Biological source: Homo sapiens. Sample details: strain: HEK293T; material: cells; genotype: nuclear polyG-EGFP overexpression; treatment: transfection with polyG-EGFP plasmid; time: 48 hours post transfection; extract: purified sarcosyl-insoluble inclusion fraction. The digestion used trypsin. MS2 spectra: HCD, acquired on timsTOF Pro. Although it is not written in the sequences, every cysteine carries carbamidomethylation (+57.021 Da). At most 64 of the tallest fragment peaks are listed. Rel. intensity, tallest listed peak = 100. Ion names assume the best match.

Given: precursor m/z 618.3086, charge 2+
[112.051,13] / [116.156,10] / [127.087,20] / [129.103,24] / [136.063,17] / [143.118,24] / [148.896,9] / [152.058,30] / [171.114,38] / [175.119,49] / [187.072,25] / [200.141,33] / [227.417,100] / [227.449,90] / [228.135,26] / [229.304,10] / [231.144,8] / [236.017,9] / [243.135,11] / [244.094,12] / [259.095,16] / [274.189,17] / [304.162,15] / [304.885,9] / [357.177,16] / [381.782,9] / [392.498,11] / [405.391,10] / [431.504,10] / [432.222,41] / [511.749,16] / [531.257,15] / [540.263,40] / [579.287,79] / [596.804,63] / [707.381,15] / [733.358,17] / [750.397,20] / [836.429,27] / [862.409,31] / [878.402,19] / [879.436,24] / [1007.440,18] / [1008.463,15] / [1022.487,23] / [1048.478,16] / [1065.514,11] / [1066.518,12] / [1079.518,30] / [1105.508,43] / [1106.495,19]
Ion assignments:
y1+ 175.119
y2+ 304.162
y3+ 432.222
y4+ 579.287
y5+ 750.397
y6+ 879.436
y7+ 1008.463
y8+ 1065.514
b2+ 171.114
b3+ 228.135
b4+ 357.177
b9++ 531.257
y5-NH3+ 733.358
y6-NH3+ 862.409
y8-NH3+ 1048.478
y9-NH3+ 1105.508
a2+ 143.118
a3+ 200.141
int GE 187.072
int GGE 244.094
int EE 259.095
y8+ M+1 1066.518
Suggested sequence: LGGEEK[Carbamyl]FQER
Chance of being right: 80%
Next best: [Carbamyl]-LGGEEKFQER (5%)
Source protein: HEAT repeat-containing protein 1 (HEATR1, Q9H583)
Residues: 2031-2040
Taxon: Homo sapiens